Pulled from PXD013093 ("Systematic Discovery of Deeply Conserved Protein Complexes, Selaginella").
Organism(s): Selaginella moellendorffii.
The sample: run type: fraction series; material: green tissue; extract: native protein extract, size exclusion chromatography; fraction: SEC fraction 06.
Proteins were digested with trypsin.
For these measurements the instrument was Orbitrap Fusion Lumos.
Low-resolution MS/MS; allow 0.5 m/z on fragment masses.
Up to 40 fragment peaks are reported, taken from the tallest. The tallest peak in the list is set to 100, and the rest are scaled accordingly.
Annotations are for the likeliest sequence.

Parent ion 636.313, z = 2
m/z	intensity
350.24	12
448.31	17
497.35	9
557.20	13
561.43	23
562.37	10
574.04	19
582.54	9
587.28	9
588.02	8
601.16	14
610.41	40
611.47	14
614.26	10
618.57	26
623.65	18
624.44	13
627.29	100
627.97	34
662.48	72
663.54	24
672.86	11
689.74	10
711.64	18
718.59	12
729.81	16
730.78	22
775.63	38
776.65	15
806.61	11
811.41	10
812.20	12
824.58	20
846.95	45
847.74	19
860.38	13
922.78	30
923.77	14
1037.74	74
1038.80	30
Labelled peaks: 448.31 (y_4); 561.43 (y_5 +L); 662.48 (y_6 +T); 775.63 (y_7 +L); 922.78 (y_8 +F); 1037.74 (y_9 +D); 601.16 (y_10++ +Y); 350.24 (b_3 +AYD); 497.35 (b_4 +F); 610.41 (b_5 +L); 824.58 (b_7 +TL); 806.61 (b_7-H2O); 627.29 (parent-H2O++); 562.37 (y_5 isotope); 611.47 (b_5 isotope); 663.54 (y_6 isotope); 776.65 (y_7 isotope); 923.77 (y_8 isotope); 1038.80 (y_9 isotope)
Leading candidate: AYDFLTLDDAK - 0.99
Molecular formula: C58H86N12O20 | Monoisotopic mass: 1270.6081 Da | Backbone bonds with an ion: 7 of 10 | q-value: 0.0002 | Precursor neutral mass: 1270.611 Da | Residues whose order the peaks leave open: D8-K11